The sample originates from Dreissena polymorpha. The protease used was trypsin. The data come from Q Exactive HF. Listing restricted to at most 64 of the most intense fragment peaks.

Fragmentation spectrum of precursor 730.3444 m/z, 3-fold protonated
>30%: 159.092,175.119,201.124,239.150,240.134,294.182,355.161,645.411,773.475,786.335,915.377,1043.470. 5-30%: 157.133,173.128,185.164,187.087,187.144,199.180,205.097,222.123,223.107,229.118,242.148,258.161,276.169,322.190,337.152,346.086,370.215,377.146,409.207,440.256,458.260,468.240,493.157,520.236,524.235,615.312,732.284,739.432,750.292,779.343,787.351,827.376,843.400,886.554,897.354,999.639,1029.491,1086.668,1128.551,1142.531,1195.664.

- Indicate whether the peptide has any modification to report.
  Negative.

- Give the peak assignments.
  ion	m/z
y2+	294.182
Imm-W	159.092
y8+	1043.470
b2-H2O+	239.150
b2-NH3+	240.134
internal DL-CO	201.124
b3-NH3+	355.161
y6+	786.335
y7+	915.377
b7-H2O+	843.400
y9+	1142.531
y4+	524.235
internal DL	229.118
y2-H2O+	276.169
internal FND	377.146
y7-H2O+	897.354
b9-H2O+	1128.551
y3+	409.207
b8-H2O+	1029.491
b4-NH3+	468.240
internal DDD	346.086
b5-NH3+	615.312
y12++	779.343
internal FDDD	493.157

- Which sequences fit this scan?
  QKDLFNDWVKEFDDDFK - 99%

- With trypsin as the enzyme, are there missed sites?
  Missed after K2 and K10; count 2.